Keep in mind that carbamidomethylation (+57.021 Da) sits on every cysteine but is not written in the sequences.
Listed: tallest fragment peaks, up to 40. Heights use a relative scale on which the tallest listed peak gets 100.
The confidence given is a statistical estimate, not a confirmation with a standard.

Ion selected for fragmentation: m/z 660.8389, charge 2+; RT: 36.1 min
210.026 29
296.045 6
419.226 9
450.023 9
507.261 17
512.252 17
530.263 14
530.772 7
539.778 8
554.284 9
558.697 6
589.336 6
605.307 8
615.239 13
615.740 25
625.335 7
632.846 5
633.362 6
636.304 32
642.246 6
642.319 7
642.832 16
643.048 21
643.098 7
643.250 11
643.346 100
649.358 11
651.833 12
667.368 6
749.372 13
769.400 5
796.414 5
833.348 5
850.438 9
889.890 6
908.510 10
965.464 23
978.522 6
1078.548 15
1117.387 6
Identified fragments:
y4: 507.261
y5 +E: 636.304
y7 +TI: 850.438
y8 +D: 965.464
y9 +I: 1078.548
y9²⁺: 539.778
y9-H2O²⁺: 530.772
b5-H2O: 554.284
b6-H2O: 667.368
b7-H2O: 796.414
parent-H2O²⁺: 651.833
Interpretation: EIIDTIESICK
Conf.: 99%
Modifications: only the fixed ones; Formula: C56H97N13O21S; Calculated mass: 1319.6643 Da; Precursor mass error: -0.8 ppm; Share of listed intensity explained: 27%; Stretches of unproven order: E1-I2, T5-I6, S8-K11

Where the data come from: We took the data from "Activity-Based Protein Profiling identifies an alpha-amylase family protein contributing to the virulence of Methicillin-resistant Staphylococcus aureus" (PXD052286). Taxon: Staphylococcus aureus. Recorded for this sample: strain: USA300 JE2; material: cells; medium: tryptic soy agar with 100 mM MgCl2; time: 24 h growth; extract: streptavidin enrichment of probe-labelled proteins. Protease: trypsin. Instrument: LTQ Orbitrap; fragmentation: CID.